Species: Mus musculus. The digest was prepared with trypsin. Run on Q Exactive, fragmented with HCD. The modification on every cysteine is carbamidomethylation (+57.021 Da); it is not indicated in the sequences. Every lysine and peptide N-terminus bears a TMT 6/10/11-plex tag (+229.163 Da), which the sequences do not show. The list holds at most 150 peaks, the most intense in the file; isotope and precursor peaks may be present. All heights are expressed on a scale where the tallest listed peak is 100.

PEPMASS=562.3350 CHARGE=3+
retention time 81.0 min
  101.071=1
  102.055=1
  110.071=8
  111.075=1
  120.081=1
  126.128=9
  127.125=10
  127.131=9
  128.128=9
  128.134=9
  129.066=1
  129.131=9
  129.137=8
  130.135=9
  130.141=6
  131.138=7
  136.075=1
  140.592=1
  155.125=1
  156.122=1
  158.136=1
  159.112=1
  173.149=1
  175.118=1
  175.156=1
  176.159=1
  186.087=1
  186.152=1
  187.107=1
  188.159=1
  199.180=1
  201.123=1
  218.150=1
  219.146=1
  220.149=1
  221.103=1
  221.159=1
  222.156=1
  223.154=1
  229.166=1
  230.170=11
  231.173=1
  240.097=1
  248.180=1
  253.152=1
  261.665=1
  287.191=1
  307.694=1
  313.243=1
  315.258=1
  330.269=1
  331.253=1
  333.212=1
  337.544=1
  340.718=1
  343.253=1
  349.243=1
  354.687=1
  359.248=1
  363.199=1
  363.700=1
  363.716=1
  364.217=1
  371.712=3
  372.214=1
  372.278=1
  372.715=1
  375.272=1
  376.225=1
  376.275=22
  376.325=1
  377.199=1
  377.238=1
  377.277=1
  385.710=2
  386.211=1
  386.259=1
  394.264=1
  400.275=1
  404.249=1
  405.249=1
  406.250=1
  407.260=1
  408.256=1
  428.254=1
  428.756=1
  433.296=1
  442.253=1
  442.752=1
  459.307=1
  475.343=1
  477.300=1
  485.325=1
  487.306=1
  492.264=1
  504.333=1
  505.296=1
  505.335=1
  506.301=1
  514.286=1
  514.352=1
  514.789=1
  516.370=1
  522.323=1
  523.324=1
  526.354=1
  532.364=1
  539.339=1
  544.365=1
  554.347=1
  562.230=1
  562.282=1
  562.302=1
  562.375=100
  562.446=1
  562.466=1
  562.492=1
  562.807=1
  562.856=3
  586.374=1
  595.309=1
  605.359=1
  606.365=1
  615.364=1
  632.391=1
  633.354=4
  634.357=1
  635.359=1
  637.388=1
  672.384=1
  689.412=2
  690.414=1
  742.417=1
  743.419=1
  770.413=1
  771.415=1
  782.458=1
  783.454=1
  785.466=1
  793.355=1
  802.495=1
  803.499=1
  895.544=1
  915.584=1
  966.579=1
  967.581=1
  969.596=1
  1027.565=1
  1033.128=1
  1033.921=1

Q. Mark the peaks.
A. 101.07 -> immonium Q, 110.07 -> immonium H, 111.08 -> immonium H isotope, 120.08 -> immonium F, 126.13 -> tag reporter, 127.13 -> tag reporter, 127.13 -> tag reporter, 128.13 -> tag reporter, 128.13 -> tag reporter, 129.13 -> tag reporter, 129.14 -> tag reporter, 130.14 -> tag reporter, 130.14 -> tag reporter, 131.14 -> tag reporter, 186.09 -> internal-GQ, 230.17 -> tag ion, 231.17 -> tag ion isotope, 349.24 -> a1, 359.25 -> y1-NH3, 376.28 -> y1, 377.20 -> b4-NH3^2+, 377.24 -> b1, 385.71 -> b4^2+, 386.21 -> b4^2+ isotope, 442.25 -> b5^2+, 442.75 -> b5^2+ isotope, 477.30 -> a2, 487.31 -> y2-NH3, 504.33 -> y2, 505.30 -> b2, 505.34 -> y2 isotope, 506.30 -> b2 isotope, 605.36 -> a3, 606.37 -> a3 isotope, 615.36 -> y3-NH3, 632.39 -> y3, 633.35 -> b3, 634.36 -> b3 isotope, 635.36 -> b3 2nd isotope, 672.38 -> y4-NH3, 689.41 -> y4, 690.41 -> y4 isotope, 742.42 -> a4, 743.42 -> a4 isotope, 770.41 -> b4, 771.42 -> b4 isotope, 785.47 -> y5-NH3, 802.50 -> y5, 803.50 -> y5 isotope, 915.58 -> y6

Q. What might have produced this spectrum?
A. FQQHILGQQK
How sure: very strong
Next best: nothing close